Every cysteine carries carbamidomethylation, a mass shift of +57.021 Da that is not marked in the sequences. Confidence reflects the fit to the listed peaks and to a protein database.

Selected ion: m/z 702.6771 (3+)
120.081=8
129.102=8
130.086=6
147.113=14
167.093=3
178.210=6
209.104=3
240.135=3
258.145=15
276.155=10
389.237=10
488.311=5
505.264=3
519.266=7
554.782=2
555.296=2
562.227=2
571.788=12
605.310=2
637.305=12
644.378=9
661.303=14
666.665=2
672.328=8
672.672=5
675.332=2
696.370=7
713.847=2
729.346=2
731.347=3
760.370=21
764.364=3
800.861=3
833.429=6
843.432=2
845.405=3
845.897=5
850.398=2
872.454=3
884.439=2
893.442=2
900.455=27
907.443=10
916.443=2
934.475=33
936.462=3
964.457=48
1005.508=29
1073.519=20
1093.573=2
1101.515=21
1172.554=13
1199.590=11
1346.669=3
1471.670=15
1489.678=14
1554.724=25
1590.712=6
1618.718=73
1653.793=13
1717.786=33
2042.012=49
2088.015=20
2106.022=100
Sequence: M[Oxidation]REEVVFGHATSEEVLEK
P(correct): 0.99
Elemental formula: C90H144N24O32S
Error: -0.2 ppm
Bond coverage: 13 of 17
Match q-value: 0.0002
Organism: Trichoplusia ni
Residues the ladder does not order: M1-E4, S12-E13
Peak annotations:
- 120.081: immonium F
- 129.102: y1-H2O
- 130.086: y1-NH3
- 147.113: y1
- 209.104: int(HA)
- 258.145: y2-H2O
- 276.155: y2
- 389.237: y3
- 488.311: y4
- 562.227: b4
- 571.788: y10^2
- 637.305: b11^2
- 661.303: b5
- 696.370: b6-CH4SO
- 760.370: b6
- 800.861: b14-H2O^2
- 833.429: y7
- 843.432: b7-CH4SO
- 850.398: b15-H2O^2
- 900.455: b8-CH4SO
- 907.443: b7
- 934.475: y8
- 936.462: a8
- 964.457: b8
- 1005.508: y9
- 1073.519: a9
- 1101.515: b9
- 1172.554: b10
- 1199.590: y11
- 1346.669: y12
- 1471.670: b13-H2O
- 1489.678: b13
- 1554.724: b14-CH4SO
- 1618.718: b14
- 1653.793: b15-CH4SO
- 1717.786: b15
- 2106.022: p

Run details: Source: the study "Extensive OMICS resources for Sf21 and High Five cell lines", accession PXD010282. The study's record names Spodoptera frugiperda and Trichoplusia ni. The peptides result from digestion with trypsin. These are deconvoluted peaks, so an ion of higher charge, the precursor included, can appear at its 1+ m/z.